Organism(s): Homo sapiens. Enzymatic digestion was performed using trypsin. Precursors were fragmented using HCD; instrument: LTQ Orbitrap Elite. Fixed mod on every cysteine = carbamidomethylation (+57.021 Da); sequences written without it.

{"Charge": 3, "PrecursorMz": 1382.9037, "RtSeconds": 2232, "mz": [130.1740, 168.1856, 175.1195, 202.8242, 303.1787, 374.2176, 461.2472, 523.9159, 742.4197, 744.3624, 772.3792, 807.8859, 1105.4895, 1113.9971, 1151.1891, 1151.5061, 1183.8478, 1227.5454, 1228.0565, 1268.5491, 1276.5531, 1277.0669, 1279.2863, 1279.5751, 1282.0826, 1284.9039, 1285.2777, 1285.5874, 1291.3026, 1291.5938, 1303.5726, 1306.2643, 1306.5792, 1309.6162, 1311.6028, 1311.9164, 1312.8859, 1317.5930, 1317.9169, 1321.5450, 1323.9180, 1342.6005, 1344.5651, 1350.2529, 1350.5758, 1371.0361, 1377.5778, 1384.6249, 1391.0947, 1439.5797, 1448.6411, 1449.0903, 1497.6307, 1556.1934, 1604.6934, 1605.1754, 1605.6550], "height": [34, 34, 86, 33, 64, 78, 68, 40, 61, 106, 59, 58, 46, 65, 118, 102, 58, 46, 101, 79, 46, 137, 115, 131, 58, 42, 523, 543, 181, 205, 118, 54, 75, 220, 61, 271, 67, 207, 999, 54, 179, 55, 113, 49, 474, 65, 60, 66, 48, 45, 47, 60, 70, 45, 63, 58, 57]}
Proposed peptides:
1. TGGIGDSRPPSFHPHAGGGS[+79.9663]QENLDNDTET[+79.9663]DS[+79.9663]LVSAQR - 45%
2. TGGIGDSRPPSFHPHAGGGS[+79.9663]QENLDNDT[+79.9663]ETDS[+79.9663]LVSAQR - 40%
The doubt is over which residue is modified.
Observed mass: 4145.689 Da
Matched peaks for the leading candidate: 175.12 [y1], 303.18 [y2], 374.22 [y3], 461.25 [y4], 742.42 [y7-98], 744.36 [b8], 772.38 [b15(2+)], 807.89 [b16(2+)], 1105.49 [b22(2+)], 1227.55 [b25-98(2+)], 1228.06 [b25-98(2+) M+1], 1268.55 [y11-98], 1276.55 [b25(2+)], 1291.59 [b13-18], 1309.62 [b13], 1350.25 [p-98(3+)], 1371.04 [y24(2+)], 1391.09 [b27(2+)], 1497.63 [y13-98], 1605.18 [b31-98(2+)]